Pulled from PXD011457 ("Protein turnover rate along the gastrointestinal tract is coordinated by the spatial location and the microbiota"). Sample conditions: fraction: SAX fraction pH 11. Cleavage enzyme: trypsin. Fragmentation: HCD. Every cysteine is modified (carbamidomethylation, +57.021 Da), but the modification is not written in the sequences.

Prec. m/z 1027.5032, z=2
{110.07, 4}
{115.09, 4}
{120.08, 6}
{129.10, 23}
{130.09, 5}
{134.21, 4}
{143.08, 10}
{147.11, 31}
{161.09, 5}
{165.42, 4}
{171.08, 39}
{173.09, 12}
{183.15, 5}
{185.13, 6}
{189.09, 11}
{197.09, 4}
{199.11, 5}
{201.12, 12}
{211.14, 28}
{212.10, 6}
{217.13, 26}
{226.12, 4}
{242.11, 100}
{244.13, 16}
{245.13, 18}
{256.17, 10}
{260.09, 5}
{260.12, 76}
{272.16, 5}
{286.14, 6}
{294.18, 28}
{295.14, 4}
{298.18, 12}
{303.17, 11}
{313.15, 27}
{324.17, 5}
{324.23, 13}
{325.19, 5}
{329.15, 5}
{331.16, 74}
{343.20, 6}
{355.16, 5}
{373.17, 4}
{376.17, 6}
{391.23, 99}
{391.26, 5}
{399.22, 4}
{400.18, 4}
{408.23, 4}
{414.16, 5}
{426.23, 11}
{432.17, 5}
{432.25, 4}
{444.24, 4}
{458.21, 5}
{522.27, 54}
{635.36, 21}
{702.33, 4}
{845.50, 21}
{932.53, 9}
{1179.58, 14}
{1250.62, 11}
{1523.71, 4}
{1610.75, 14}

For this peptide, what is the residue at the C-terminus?
Lysine, written K.

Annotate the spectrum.
147.11 y1 +K | 294.18 y2 +F | 391.23 y3 +P | 522.27 y4 +M | 635.36 y5 +I | 845.50 y7 +PI | 932.53 y8 +S | 1179.58 y10 +SC | 1250.62 y11 +A | 1523.71 y14 +GDT | 1610.75 y15 +S | 189.09 b2 +ST | 260.12 b3 +A | 331.16 b4 +A | 444.24 b5 +L | 129.10 y1-H2O | 130.09 y1-NH3 | 171.08 b2-H2O | 242.11 b3-H2O | 313.15 b4-H2O | 426.23 b5-H2O | 161.09 a2 | 303.17 a4 | 115.09 internal AA-CO | 143.08 internal AA | 173.09 internal TA | 183.15 internal PI-CO | 185.13 internal AL | 201.12 internal LS | 211.14 internal PI | 217.13 internal PF-CO | 226.12 internal TAA-H2O | 244.13 internal TAA | 245.13 internal PF | 256.17 internal AAL | 260.09 internal SGD | 272.16 internal ALS | 298.18 internal SPI | 324.23 internal PII | 343.20 internal AALS | 373.17 internal LSGD | 376.17 internal MPF | 458.21 internal CSPI | 120.08 immonium F

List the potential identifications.
#1 STAALSGDTASCSPIIMPFK (0.99)

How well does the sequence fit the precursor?
The error is +2.8 ppm, given a calculated m/z of 1027.5003.

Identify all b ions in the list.
b2, b3, b4 and b5.